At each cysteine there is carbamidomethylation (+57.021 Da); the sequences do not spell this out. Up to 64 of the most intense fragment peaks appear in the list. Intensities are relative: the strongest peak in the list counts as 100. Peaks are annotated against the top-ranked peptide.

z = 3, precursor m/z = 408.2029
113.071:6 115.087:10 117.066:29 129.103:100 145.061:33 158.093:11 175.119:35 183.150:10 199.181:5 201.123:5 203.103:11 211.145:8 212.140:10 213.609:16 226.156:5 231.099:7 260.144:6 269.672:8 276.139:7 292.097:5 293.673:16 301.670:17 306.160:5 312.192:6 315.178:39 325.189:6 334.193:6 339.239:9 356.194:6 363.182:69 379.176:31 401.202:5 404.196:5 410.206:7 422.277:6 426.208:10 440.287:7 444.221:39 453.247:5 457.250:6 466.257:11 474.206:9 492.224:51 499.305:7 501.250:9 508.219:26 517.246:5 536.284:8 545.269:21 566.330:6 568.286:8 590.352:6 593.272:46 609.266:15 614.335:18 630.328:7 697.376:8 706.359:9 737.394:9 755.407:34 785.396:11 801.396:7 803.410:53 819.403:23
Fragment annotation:
mz,ion
175.119,y1
306.160,y2
363.182,y3
492.224,y4
593.272,y5
706.359,y6
803.410,y7
466.257,y8(2+)
568.286,y10(2+)
145.061,b2
292.097,b3
517.246,b5
630.328,b6
158.093,y1-NH3
785.396,y7-H2O
457.250,y8-H2O(2+)
536.284,y10-CH4SO(2+)
356.194,b4-CH4SO
453.247,b5-CH4SO
566.330,b6-CH4SO
117.066,a2
312.192,int(PLT)
339.239,int(KPL)
401.202,int(LTEG)
440.287,int(KPLT)
Potential peptides:
1) SGM[Oxidation]KPLTEGMR: near certain, 98%
PTMs: oxidation on M3
Molecular formula: C49H87N15O17S2
Monoisotopic mass: 1221.5846 Da
Matched intensity: 43%
Bonds covered: 10 of 10
From protein: Diphthine methyltransferase (DPH7, Q9BTV6)
Residues: 394-404
Species: Homo sapiens
Residues the ladder does not order: none

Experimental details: Sampled organism(s): Homo sapiens. Note that fragmentation was by HCD.